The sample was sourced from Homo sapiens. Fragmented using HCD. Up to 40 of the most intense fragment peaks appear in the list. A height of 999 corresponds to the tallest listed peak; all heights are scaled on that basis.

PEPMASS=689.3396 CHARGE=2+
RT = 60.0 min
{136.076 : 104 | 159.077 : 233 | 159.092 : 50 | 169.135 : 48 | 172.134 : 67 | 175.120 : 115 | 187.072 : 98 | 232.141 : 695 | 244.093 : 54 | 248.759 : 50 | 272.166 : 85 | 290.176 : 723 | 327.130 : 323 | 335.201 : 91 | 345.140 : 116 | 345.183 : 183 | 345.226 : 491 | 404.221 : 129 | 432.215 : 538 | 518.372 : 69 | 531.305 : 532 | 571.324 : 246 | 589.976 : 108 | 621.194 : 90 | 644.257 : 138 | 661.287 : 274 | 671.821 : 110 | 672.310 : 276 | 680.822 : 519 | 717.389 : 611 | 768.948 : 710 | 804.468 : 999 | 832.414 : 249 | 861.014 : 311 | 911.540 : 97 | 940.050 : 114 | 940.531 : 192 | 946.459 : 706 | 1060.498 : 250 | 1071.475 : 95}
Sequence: (ac)-KFNNDWWIGR, probability 98%
PTMs: acetylation on the N-terminus
Error: +1.5 ppm
Backbone bonds with an ion: 8 of 9
Source protein: Voltage-dependent L-type calcium channel subunit beta-2 (CACNB2, Q08289)
Interpreted peaks:
159.092: W immonium
175.120: y1
232.141: y2
345.226: y3
531.305: y4
680.822: p-NH3^2
717.389: y5
832.414: y6
946.459: y7
1060.498: y8